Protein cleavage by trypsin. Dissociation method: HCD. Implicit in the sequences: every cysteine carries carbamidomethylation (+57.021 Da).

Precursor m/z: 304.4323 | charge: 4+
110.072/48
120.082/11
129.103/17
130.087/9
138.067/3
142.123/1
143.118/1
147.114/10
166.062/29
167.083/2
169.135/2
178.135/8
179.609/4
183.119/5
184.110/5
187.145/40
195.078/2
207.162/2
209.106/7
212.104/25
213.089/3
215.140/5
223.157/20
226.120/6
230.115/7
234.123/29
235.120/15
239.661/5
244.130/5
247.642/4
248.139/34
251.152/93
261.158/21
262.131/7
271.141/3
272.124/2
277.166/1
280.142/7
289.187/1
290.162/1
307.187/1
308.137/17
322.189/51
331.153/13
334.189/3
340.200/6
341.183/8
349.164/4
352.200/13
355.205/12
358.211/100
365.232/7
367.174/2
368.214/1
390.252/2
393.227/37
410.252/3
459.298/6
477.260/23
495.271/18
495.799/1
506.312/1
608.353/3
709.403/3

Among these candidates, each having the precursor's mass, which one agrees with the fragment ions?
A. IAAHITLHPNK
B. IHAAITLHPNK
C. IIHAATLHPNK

The answer is B, IHAAITLHPNK. b and y ion matches: 11 for A, 13 for B and 10 for C.

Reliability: 99%
Annotation:
- y1, 147.114
- y2, 261.158
- y3, 358.211
- y3 2+, 179.609
- y4, 495.271
- y4 2+, 248.139
- y5, 608.353
- y6, 709.403
- y6 2+, 355.205
- b2, 251.152
- b3, 322.189
- b4, 393.227
- b5, 506.312
- y1-H2O, 129.103
- y1-NH3, 130.087
- y2-NH3, 244.130
- y3-H2O, 340.200
- y3-NH3, 341.183
- y4-H2O, 477.260
- a2, 223.157
- a4, 365.232
- internal PN-CO, 184.110
- internal IT-CO, 187.145
- internal HA, 209.106
- internal PN, 212.104
- internal IT, 215.140
- internal HP, 235.120
- internal HAA, 280.142
- internal TLH-H2O, 334.189
- internal HPN, 349.164
- internal TLH, 352.200
- immonium H, 110.072